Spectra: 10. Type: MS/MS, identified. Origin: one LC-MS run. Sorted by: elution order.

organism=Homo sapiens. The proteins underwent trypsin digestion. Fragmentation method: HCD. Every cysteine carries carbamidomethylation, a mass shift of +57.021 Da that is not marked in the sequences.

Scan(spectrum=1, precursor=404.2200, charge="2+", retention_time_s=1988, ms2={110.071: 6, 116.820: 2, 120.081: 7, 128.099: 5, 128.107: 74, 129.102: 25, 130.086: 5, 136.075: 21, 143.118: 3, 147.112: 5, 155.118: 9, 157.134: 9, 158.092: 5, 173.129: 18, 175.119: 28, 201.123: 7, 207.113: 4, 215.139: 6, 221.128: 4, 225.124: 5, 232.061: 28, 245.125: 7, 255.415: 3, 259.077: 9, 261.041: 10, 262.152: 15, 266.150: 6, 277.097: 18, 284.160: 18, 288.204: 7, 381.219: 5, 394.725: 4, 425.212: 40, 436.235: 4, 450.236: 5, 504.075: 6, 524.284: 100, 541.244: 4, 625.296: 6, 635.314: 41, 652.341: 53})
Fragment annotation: 128.107 = a1 | 136.075 = immonium Y | 158.092 = y1-NH3 | 175.119 = y1 | 245.125 = y2-NH3 | 262.152 = y2 | 266.150 = b2-H2O | 284.160 = b2 | 425.212 = y3 | 524.284 = y4 | 635.314 = y5-NH3 | 652.341 = y5
Proposed peptide: (ac)-IQVYSR
Est. probability: 0.90
Precursor mass error: -4.0 ppm
Explained intensity: 64%
Cleavages seen: 5 of 5

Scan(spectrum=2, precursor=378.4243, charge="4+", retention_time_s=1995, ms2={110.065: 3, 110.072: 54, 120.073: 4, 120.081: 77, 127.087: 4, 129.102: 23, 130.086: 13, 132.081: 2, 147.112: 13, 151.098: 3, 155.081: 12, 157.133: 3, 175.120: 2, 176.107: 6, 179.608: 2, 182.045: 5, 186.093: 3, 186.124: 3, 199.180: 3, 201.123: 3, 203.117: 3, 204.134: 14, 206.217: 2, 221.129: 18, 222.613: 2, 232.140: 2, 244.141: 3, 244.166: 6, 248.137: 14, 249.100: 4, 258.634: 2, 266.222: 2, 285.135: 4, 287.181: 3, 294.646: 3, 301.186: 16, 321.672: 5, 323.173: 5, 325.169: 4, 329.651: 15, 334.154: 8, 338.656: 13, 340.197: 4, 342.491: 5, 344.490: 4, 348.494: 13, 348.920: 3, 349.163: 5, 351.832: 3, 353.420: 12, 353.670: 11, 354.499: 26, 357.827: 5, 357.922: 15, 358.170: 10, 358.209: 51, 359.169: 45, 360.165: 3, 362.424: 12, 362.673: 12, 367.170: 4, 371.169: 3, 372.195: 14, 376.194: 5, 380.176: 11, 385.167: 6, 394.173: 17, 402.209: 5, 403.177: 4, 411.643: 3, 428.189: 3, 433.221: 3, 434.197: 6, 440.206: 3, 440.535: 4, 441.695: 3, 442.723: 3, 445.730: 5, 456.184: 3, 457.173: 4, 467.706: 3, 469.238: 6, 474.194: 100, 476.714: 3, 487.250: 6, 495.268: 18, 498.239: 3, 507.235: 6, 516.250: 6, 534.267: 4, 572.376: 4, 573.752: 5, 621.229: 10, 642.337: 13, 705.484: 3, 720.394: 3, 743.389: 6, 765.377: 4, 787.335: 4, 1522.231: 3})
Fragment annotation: 110.072 = immonium H | 120.081 = immonium F | 127.087 = int(GP-CO) | 129.102 = y1-H2O | 130.086 = y1-NH3 | 147.112 = y1 | 151.098 = y3^2 | 155.081 = int(GP) | 179.608 = y4^2 | 186.124 = y2-H2O | 204.134 = y2 | 244.141 = b2 | 248.137 = y5^2 | 285.135 = int(FH) | 301.186 = y3 | 321.672 = y6^2 | 340.197 = y4-H2O | 349.163 = int(HGPG) | 358.209 = y4 | 359.169 = b3 | 362.424 = prec-CH4SO^4 | 362.673 = prec-CH4SO^4+i | 372.195 = y7^2 | 385.167 = b9^3 | 445.730 = y8^2 | 456.184 = b4-H2O | 457.173 = b4-NH3 | 474.194 = b4 | 495.268 = y5 | 621.229 = b5 | 642.337 = y6 | 743.389 = y7
Proposed peptide: RSDDM(ox)FTFHGPGK
Est. probability: 0.99
Precursor mass error: +0.7 ppm
Explained intensity: 60%
Cleavages seen: 11 of 12

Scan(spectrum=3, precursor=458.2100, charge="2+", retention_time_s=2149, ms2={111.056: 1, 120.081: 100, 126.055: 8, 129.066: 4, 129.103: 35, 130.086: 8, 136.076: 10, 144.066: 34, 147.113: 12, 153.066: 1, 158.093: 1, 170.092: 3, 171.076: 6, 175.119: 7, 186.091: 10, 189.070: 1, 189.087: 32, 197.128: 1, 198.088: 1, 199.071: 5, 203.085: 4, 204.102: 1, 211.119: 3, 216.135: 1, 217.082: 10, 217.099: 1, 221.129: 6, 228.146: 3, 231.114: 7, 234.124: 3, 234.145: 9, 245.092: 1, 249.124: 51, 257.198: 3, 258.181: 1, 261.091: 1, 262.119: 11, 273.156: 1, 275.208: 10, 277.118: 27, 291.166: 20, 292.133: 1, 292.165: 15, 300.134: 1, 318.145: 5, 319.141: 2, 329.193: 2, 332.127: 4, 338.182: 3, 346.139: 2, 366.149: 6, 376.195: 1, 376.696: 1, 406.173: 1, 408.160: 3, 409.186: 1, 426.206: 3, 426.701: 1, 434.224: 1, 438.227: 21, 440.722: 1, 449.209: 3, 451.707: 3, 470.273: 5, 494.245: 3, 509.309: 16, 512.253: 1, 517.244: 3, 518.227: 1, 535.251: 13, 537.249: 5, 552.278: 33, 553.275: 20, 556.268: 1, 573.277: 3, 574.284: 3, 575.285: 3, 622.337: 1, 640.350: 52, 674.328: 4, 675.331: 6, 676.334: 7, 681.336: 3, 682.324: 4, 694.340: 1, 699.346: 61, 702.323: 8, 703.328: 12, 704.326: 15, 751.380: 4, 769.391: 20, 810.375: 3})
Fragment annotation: 120.081 = immonium F | 129.103 = y1-H2O | 130.086 = y1-NH3 | 147.113 = y1 | 189.087 = a2 | 199.071 = b2-H2O | 216.135 = y2-H2O | 217.082 = b2 | 234.145 = y2 | 273.156 = y3-H2O | 291.166 = y3 | 319.141 = int(NFG) | 346.139 = b3-H2O | 406.173 = int(NFGS) | 409.186 = int(FNF) | 449.209 = prec-H2O^2 | 535.251 = y5-NH3 | 552.278 = y5 | 681.336 = y6-H2O | 682.324 = y6-NH3 | 699.346 = y6
Proposed peptide: N(deam)TFNFGSK
Est. probability: 0.90
Precursor mass error: -8.7 ppm
Explained intensity: 42%
Cleavages seen: 5 of 7

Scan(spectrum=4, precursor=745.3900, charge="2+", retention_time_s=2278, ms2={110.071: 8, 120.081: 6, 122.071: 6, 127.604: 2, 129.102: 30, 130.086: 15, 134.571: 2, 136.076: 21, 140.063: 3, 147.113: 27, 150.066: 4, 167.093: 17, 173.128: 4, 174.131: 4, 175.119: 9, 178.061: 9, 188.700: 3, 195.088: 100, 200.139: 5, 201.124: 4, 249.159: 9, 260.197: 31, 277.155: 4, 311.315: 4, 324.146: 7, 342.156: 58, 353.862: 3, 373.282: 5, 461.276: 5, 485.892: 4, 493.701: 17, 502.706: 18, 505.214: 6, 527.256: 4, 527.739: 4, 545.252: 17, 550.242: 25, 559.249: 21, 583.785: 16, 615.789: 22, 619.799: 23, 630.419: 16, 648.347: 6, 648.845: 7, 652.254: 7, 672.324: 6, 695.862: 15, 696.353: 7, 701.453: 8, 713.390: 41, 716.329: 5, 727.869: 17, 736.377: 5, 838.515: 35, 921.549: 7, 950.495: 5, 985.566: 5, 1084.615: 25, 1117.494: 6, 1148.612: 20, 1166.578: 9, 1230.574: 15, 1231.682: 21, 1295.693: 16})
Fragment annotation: 110.071 = immonium H | 120.081 = immonium F | 129.102 = y1-H2O | 130.086 = y1-NH3 | 136.076 = immonium Y | 147.113 = y1 | 167.093 = a2 | 173.128 = int(SL-CO) | 195.088 = b2 | 201.124 = int(SL) | 260.197 = y2 | 324.146 = b3-H2O | 342.156 = b3 | 373.282 = y3 | 493.701 = b9-H2O^2 | 502.706 = b9^2 | 505.214 = b4 | 550.242 = b10-H2O^2 | 559.249 = b10^2 | 615.789 = b11^2 | 630.419 = y6 | 648.347 = y11^2 | 648.845 = y11^2+i | 652.254 = b5 | 672.324 = b12^2 | 701.453 = y7 | 713.390 = prec-CH4SO^2 | 736.377 = prec-H2O^2 | 838.515 = y8 | 921.549 = y9-CH4SO | 1084.615 = y10-CH4SO | 1117.494 = b10 | 1148.612 = y10 | 1166.578 = b11-CH4SO | 1230.574 = b11 | 1231.682 = y11-CH4SO | 1295.693 = y11
Proposed peptide: GHFYM(ox)HAGSLLLK
Est. probability: 0.90
Precursor mass error: +7.2 ppm
Explained intensity: 78%
Cleavages seen: 10 of 12

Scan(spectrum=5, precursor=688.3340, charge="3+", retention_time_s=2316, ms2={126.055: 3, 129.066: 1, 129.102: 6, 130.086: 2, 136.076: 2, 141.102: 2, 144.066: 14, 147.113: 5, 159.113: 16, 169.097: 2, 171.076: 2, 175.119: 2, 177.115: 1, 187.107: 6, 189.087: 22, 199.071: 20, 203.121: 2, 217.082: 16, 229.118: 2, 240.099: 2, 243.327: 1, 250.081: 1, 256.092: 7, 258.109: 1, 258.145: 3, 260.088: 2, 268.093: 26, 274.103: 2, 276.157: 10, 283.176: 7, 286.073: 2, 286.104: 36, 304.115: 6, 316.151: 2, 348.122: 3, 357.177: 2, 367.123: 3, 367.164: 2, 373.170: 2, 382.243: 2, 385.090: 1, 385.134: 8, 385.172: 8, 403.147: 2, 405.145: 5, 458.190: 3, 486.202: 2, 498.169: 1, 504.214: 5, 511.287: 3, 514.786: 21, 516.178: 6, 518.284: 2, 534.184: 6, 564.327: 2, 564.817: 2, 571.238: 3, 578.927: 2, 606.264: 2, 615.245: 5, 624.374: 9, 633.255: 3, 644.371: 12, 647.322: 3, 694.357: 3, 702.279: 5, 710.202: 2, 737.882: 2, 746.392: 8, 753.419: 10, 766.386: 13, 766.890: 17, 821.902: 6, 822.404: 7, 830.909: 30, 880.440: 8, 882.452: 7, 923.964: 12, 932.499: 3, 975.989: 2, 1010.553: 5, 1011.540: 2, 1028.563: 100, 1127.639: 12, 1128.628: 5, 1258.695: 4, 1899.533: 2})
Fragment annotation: 129.102 = y1-H2O | 130.086 = y1-NH3 | 147.113 = y1 | 159.113 = int(SV-CO) | 169.097 = int(SV-H2O) | 187.107 = int(SV) | 189.087 = a2 | 199.071 = b2-H2O | 217.082 = b2 | 229.118 = int(VE) | 256.092 = int(EGS-H2O) | 258.145 = y2-H2O | 274.103 = int(EGS) | 276.157 = y2 | 283.176 = int(PGK) | 286.104 = b3-H2O | 304.115 = b3 | 316.151 = int(SVE) | 348.122 = int(SEM) | 373.170 = int(SVEG) | 382.243 = int(VPGK) | 385.172 = b4-H2O | 403.147 = int(EGSE) | 405.145 = int(GSEM) | 511.287 = int(PGKVE) | 514.786 = y9^2 | 518.284 = y4 | 564.327 = y10^2 | 571.238 = b6-H2O | 624.374 = int(PGKVEL) | 647.322 = y5 | 694.357 = y12^2 | 737.882 = y13^2 | 746.392 = y6 | 766.386 = y14^2 | 766.890 = y14^2+i | 821.902 = y15-H2O^2 | 822.404 = y15-NH3^2 | 830.909 = y15^2 | 880.440 = y16^2 | 923.964 = y17^2 | 1010.553 = y9-H2O | 1011.540 = y9-NH3 | 1028.563 = y9 | 1127.639 = y10 | 1258.695 = y11
Proposed peptide: DTSVEGSEMVPGKVELQ(deam)EK
Est. probability: 0.99
Precursor mass error: +1.2 ppm
Explained intensity: 74%
Cleavages seen: 14 of 18

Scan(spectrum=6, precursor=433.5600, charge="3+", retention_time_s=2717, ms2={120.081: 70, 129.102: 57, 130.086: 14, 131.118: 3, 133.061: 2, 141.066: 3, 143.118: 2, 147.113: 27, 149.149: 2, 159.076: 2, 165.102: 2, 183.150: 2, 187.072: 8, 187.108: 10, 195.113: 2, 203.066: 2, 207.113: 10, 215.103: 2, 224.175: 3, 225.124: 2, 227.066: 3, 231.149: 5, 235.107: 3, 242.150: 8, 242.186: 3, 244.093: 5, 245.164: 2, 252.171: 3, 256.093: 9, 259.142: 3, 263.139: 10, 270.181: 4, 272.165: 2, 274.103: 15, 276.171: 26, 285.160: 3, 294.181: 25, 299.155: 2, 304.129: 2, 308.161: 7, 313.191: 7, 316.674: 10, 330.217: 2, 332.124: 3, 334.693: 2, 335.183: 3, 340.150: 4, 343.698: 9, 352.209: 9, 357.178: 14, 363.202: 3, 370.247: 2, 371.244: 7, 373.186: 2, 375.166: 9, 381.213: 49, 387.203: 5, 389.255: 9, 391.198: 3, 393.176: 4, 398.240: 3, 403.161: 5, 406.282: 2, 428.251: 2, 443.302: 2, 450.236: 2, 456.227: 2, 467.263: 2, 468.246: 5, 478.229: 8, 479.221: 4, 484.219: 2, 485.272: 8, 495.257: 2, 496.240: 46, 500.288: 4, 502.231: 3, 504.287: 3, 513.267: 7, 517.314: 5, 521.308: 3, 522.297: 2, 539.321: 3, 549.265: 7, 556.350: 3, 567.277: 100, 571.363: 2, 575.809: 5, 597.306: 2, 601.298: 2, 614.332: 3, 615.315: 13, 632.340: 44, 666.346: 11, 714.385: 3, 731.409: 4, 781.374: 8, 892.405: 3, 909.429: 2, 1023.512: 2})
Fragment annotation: 120.081 = immonium F | 129.102 = y1-H2O | 130.086 = y1-NH3 | 147.113 = y1 | 159.076 = int(AD-CO) | 187.072 = int(AD) | 187.108 = int(DV-CO) | 203.066 = int(DS) | 207.113 = int(SF-CO) | 215.103 = int(DV) | 235.107 = int(SF) | 242.150 = int(LQ) | 242.186 = int(KL) | 244.093 = int(QD) | 256.093 = int(ADS-H2O) | 259.142 = b2-NH3 | 274.103 = int(ADS) | 276.171 = b2 | 294.181 = y2 | 308.161 = b5-NH3^2 | 316.674 = b5^2 | 357.178 = int(LQD) | 363.202 = y3-H2O | 370.247 = int(KLQ) | 371.244 = b3-H2O | 381.213 = y3 | 389.255 = b3 | 450.236 = b8-H2O^2 | 478.229 = y4-H2O | 485.272 = int(KLQD) | 496.240 = y4 | 500.288 = b4-NH3 | 517.314 = b4 | 549.265 = y5-H2O | 567.277 = y5 | 575.809 = y10^2 | 614.332 = b5-H2O | 615.315 = b5-NH3 | 632.340 = b5 | 666.346 = y6 | 714.385 = b6-NH3 | 731.409 = b6 | 781.374 = y7 | 892.405 = y8-NH3 | 909.429 = y8
Proposed peptide: FKLQDVADSFK picked at isotope +1
Est. probability: 0.90
Explained intensity: 79%
Cleavages seen: 10 of 10

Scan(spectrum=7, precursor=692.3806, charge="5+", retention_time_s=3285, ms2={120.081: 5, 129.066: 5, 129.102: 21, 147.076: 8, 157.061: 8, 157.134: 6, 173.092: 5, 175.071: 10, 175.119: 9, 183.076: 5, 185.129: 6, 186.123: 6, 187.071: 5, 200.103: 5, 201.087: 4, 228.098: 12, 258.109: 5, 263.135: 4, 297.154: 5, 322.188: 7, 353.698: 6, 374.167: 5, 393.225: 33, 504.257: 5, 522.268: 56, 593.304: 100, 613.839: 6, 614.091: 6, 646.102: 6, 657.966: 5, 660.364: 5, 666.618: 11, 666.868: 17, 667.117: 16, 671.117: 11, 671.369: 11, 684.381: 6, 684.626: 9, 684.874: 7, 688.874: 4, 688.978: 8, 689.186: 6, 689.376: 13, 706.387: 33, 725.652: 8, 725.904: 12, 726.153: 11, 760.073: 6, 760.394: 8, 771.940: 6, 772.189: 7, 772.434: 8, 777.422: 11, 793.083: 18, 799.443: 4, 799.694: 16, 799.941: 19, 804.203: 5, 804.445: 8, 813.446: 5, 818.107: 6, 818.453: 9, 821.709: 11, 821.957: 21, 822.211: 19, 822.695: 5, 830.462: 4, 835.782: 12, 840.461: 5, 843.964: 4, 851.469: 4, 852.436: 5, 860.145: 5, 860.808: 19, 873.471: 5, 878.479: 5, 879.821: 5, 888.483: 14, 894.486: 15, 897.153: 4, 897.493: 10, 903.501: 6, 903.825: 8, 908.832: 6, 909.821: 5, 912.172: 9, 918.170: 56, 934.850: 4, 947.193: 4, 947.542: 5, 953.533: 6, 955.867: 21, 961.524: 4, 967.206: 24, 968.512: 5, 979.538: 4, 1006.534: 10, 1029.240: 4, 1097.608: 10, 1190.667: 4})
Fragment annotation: 120.081 = immonium F | 129.066 = int(AG) | 147.076 = a2 | 157.061 = b2-H2O | 157.134 = int(LA-CO) | 173.092 = int(AT) | 175.071 = b2 | 175.119 = y1 | 183.076 = int(AE-H2O) | 185.129 = int(LA) | 186.123 = int(GK) | 200.103 = int(AQ) | 201.087 = int(AE) | 228.098 = b3-H2O | 297.154 = y5^2 | 322.188 = y2 | 353.698 = y6^2 | 374.167 = b4 | 393.225 = y3 | 504.257 = y4-H2O | 522.268 = y4 | 593.304 = y5 | 688.978 = prec-NH3^5 | 706.387 = y6 | 760.073 = y21^3 | 760.394 = y7-NH3 | 777.422 = y7 | 793.083 = y22^3 | 818.107 = b23^3 | 835.782 = y23^3 | 840.461 = b9 | 860.808 = b25^3 | 873.471 = y24^3 | 878.479 = y8 | 894.486 = b26^3 | 897.153 = y25^3 | 897.493 = y25^3+i | 918.170 = b27^3 | 934.850 = y26^3 | 953.533 = b10 | 955.867 = b28^3 | 967.206 = y27^3 | 979.538 = b29^3 | 1006.534 = y10
Proposed peptide: SSAQGKPLALKVFVAGRNRLENDGATALAEAFR
Est. probability: 0.99
Precursor mass error: +2.2 ppm
Explained intensity: 57%
Cleavages seen: 18 of 32

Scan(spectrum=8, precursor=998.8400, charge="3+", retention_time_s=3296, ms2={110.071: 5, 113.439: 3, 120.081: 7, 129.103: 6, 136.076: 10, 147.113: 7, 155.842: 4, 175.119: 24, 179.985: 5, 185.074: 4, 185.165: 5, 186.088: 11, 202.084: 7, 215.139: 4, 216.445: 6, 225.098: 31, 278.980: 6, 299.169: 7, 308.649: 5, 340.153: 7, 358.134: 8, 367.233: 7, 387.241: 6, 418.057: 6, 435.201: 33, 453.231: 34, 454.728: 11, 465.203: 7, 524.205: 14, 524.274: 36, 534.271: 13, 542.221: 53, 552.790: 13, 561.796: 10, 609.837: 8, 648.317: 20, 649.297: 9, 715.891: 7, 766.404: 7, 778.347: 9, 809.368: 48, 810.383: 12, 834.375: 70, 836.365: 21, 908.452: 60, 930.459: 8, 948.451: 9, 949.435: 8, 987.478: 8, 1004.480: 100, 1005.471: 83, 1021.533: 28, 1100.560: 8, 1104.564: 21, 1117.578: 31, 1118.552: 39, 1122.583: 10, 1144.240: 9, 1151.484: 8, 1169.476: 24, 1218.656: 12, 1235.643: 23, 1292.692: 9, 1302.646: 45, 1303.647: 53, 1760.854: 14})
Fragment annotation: 110.071 = immonium H | 175.119 = y1 | 186.088 = int(GQ) | 215.139 = int(LT) | 225.098 = b2 | 299.169 = int(LGQ) | 358.134 = int(GQGD) | 367.233 = int(PGLV) | 435.201 = y3 | 454.728 = b9^2 | 524.205 = b5-H2O | 534.271 = y4 | 542.221 = b5 | 552.790 = b11-H2O^2 | 561.796 = b11^2 | 648.317 = y5 | 809.368 = b8 | 834.375 = y7 | 908.452 = b9 | 930.459 = b19-NH3^2 | 1004.480 = y9 | 1021.533 = b10 | 1100.560 = y10-NH3 | 1104.564 = b11-H2O | 1117.578 = y10 | 1122.583 = b11 | 1235.643 = b12 | 1292.692 = b13 | 1302.646 = y12 | 1303.647 = y12+i
Proposed peptide: SHSTEPGLVLTLGQGDVGQLGLGENVMER picked at isotope +1
Est. probability: 0.90
Explained intensity: 63%
Cleavages seen: 16 of 28

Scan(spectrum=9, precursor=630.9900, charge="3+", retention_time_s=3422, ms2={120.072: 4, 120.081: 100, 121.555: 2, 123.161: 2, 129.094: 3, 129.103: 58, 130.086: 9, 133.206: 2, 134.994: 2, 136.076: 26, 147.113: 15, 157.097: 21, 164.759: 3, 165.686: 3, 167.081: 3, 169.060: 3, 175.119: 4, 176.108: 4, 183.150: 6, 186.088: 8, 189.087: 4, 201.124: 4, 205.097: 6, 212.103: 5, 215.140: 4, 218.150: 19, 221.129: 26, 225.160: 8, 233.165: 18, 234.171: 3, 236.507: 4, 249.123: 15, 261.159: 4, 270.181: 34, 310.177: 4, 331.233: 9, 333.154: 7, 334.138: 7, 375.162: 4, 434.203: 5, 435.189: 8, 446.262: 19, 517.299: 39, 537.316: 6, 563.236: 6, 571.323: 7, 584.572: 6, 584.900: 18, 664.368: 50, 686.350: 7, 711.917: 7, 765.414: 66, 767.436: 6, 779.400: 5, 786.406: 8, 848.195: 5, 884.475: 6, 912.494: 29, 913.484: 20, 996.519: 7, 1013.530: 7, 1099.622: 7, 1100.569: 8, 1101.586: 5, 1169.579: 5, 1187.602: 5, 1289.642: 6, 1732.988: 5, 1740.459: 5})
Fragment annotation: 120.081 = immonium F | 129.103 = a2 | 130.086 = y1-NH3 | 147.113 = y1 | 157.097 = b2 | 189.087 = int(TS) | 201.124 = y2-NH3 | 205.097 = int(FG) | 218.150 = y2 | 221.129 = int(TF-CO) | 233.165 = int(IF-CO) | 249.123 = int(TF) | 261.159 = int(IF) | 270.181 = b3 | 331.233 = y3 | 334.138 = int(FGQ(deam)) | 435.189 = int(FGQ(deam)T) | 446.262 = y4 | 517.299 = y5 | 664.368 = y6 | 686.350 = b7-H2O | 765.414 = y7 | 1013.530 = y9 | 1100.569 = y10 | 1169.579 = y11-H2O | 1187.602 = y11
Proposed peptide: GVIFGQ(deam)TSSTFTFADLAK
Est. probability: 0.90
Not ruled out: GVIFGQTSSTFTFADLAK picked at isotope +1 (confidence 0.05)
Precursor mass error: +3.7 ppm
Explained intensity: 67%
Cleavages seen: 12 of 17

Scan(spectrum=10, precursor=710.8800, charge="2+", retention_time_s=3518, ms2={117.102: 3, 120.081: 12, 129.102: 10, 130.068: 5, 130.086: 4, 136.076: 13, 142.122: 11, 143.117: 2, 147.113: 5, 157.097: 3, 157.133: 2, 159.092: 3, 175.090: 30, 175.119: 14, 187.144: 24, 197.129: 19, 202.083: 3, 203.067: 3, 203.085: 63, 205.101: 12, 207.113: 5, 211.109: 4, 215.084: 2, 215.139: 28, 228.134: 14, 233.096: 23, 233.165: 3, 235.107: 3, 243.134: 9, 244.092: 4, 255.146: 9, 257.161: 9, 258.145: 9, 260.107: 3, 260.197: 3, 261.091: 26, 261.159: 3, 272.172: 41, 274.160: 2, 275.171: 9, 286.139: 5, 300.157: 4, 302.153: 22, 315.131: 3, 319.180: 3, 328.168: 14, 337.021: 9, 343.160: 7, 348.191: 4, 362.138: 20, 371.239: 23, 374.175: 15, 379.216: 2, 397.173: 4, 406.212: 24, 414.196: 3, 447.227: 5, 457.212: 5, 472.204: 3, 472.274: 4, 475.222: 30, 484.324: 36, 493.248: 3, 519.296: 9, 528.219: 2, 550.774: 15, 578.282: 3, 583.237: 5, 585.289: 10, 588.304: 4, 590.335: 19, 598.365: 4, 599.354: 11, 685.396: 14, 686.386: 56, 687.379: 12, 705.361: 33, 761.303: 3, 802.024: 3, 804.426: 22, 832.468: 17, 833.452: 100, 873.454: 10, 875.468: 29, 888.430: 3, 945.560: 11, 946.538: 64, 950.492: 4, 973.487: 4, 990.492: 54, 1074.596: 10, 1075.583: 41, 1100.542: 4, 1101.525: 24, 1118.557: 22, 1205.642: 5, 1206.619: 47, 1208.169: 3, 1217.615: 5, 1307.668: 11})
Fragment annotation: 120.081 = immonium F | 175.119 = y1 | 187.144 = a2 | 197.129 = b2-H2O | 203.067 = int(SN(deam)) | 205.101 = int(TM-CO) | 207.113 = int(FS-CO) | 215.084 = int(TM-H2O) | 215.139 = b2 | 233.096 = int(TM) | 233.165 = int(LF-CO) | 235.107 = int(FS) | 243.134 = int(EL) | 255.146 = y2-NH3 | 261.091 = int(ME) | 261.159 = int(LF) | 272.172 = y2 | 328.168 = b3-H2O | 348.191 = int(LFS) | 362.138 = int(TME) | 371.239 = y3 | 374.175 = int(MEL) | 447.227 = a4 | 457.212 = b4-H2O | 475.222 = b4 | 484.324 = y4 | 588.304 = b5 | 599.354 = y5 | 686.386 = y6 | 833.452 = y7 | 946.538 = y8 | 1075.583 = y9 | 1206.619 = y10 | 1307.668 = y11
Proposed peptide: ITMELFSN(deam)IVPR
Est. probability: 0.99
Precursor mass error: +1.6 ppm
Explained intensity: 52%
Cleavages seen: 11 of 11
Probable co-eluting peptide: MAVQDAVDALMQK, 2+, precursor 710.35. Ions: 147.113 = y1 | 203.085 = b2 | 275.171 = y2 | 302.153 = b3 | 406.212 = y3 | 519.296 = y4 | 590.335 = y5 | 705.361 = y6 | 804.426 = y7 | 875.468 = y8 | 990.492 = y9 | 1118.557 = y10 | 1217.615 = y11